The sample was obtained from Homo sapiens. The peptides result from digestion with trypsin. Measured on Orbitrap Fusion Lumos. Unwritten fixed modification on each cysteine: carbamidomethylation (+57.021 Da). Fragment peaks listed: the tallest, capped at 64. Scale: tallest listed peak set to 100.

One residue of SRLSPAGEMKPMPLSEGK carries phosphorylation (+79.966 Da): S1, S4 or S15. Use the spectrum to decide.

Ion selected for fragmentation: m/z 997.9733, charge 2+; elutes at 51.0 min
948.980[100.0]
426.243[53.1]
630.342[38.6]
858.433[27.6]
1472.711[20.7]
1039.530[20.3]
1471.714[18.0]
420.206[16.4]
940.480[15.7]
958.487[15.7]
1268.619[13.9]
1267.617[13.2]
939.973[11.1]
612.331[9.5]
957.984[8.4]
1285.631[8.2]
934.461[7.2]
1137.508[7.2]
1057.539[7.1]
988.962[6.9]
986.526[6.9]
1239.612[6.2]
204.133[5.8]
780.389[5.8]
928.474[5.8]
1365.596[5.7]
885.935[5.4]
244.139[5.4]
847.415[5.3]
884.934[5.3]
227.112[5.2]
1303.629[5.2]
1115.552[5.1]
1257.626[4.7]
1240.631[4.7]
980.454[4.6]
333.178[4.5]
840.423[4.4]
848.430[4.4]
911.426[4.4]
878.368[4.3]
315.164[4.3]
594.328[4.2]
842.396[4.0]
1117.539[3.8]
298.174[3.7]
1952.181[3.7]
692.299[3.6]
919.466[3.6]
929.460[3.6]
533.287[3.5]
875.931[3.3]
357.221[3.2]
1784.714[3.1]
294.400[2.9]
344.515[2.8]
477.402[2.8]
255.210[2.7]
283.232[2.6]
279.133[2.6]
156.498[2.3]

Compatible with b2 at 244.139 and b3 at 357.221: S4. Not compatible: S1. Fits S4, not S15: y6 at 630.342, y8 at 858.433 and y14 at 1471.714. The peptide is SRLS(ph)PAGEMKPMPLSEGK, with the modification on S4.

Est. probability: 0.99
Assignments: [(948.980, "parent-H3PO4(2+)"), (426.243, "b4-H3PO4"), (630.342, "y6"), (858.433, "y8"), (1472.711, "y14 M+1"), (1039.530, "b10-H3PO4"), (1471.714, "y14"), (420.206, "y4"), (1268.619, "b12-H3PO4 M+1"), (1267.617, "b12-H3PO4"), (612.331, "y6-H2O"), (1137.508, "b10"), (988.962, "parent-H2O(2+)"), (986.526, "y9"), (204.133, "y2"), (780.389, "b8-H3PO4"), (1365.596, "b12"), (244.139, "b2"), (847.415, "b16-H3PO4(2+)"), (227.112, "b2-NH3"), (1303.629, "y12"), (333.178, "y3"), (840.423, "y8-H2O"), (911.426, "b9-H3PO4"), (878.368, "b8"), (315.164, "y3-H2O"), (594.328, "b6-H3PO4"), (298.174, "int(PLS)"), (533.287, "y5"), (875.931, "b17-H3PO4(2+)"), (357.221, "b3")]